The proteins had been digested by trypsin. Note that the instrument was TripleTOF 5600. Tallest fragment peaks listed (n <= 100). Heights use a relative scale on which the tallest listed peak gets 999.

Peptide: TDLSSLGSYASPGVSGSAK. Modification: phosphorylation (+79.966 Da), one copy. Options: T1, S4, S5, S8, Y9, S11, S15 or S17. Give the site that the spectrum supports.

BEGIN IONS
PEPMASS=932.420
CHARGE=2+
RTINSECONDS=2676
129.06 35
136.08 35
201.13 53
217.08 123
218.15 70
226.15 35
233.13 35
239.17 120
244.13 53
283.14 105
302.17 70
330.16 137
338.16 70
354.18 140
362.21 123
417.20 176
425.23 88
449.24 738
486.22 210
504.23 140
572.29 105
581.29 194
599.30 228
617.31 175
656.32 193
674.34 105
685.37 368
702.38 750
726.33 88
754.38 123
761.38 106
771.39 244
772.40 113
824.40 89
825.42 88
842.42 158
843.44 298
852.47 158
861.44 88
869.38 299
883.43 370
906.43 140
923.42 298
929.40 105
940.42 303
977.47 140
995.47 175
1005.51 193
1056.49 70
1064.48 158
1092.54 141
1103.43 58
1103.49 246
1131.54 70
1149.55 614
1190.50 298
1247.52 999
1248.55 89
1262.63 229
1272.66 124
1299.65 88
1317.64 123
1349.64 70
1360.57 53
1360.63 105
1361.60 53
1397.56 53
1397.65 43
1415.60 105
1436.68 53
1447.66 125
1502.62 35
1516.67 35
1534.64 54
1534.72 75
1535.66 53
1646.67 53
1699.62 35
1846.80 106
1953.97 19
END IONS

It sits on S11: TDLSSLGSYAS(ph)PGVSGSAK. Checked against y9 at 869.38, y10 at 940.42 and b10 at 995.47: S11 fits, no fit for Y9. The ions y9 at 869.38, y10 at 940.42 and y11 at 1103.49 fit S11 and not S8. Evidence: y5 at 449.24, y8 at 702.38 and b14 at 1415.60. Fits S11. Does not fit S15.

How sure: 99%
Matched peaks:
362.21	y4
449.24	y5
702.38	y8
869.38	y9
940.42	y10
1103.49	y11
1190.50	y12
1247.52	y13
1360.63	y14
1447.66	y15
217.08	b2
330.16	b3
417.20	b4
504.23	b5
617.31	b6
674.34	b7
761.38	b8
995.47	b10
1415.60	b14
1502.62	b15
1646.67	b17
771.39	y9-98
1005.51	y11-98
1092.54	y12-98
1149.55	y13-98
1262.63	y14-98
1349.64	y15-98
1436.68	y16-98
1516.67	y16-18
486.22	b5-18
599.30	b6-18
656.32	b7-18
906.43	b9-18
977.47	b10-18
1064.48	b11-98
1317.64	b14-98
302.17	a3
883.43	precursor-98^2
923.42	precursor-18^2
244.13	internal-GVS
136.08	immonium Y